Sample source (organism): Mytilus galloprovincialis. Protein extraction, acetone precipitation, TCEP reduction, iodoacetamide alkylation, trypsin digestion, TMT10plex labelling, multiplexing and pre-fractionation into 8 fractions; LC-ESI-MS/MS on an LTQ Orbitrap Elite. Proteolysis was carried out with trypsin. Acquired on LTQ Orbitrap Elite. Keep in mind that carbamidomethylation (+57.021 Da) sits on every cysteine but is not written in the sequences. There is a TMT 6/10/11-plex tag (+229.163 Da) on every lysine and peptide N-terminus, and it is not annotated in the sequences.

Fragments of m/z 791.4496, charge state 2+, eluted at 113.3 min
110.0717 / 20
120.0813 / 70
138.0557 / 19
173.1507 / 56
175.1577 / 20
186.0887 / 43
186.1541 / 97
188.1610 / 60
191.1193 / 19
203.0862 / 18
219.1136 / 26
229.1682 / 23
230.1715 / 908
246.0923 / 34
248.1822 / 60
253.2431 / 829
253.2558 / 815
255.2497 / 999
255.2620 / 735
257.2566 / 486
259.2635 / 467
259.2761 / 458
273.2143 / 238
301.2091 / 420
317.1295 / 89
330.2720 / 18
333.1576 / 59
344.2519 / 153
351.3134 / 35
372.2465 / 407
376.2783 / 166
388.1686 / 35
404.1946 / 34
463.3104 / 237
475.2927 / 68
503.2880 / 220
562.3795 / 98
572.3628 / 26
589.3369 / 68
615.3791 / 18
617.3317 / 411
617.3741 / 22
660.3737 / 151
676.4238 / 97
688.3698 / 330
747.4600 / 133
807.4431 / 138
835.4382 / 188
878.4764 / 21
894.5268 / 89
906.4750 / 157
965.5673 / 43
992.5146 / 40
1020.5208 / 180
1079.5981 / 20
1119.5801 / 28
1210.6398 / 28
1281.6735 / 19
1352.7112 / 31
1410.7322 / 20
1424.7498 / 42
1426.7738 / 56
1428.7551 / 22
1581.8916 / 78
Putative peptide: AAMNAFANVSK, near certain
Formula: C64[13C]8H118N16[15N]2O19S; Theoretical neutral mass: 1580.8750 Da; Explained intensity: 48%; Bonds covered: 10 of 10; Measured neutral mass: 1580.885 Da; Order not fixed by the main ion series: none
Fragment ions: 230.1715 tag ion, 301.2091 b1, 617.3317 b4, 372.2465 b2, 688.3698 b5, 273.2143 a1, 463.3104 y2, 503.2880 b3, 835.4382 b6, 1020.5208 b8, 376.2783 y1, 906.4750 b7, 344.2519 a2, 660.3737 a5, 807.4431 a6, 747.4600 y5, 562.3795 y3, 676.4238 y4, 894.5268 y6, 317.1295 internal AMN, 1581.8916 precursor, 120.0813 F immonium, 475.2927 a3, 589.3369 a4, 333.1576 internal NAF, 965.5673 y7, 388.1686 internal AMNA, 404.1946 internal NAFA, 1119.5801 b9, 878.4764 a7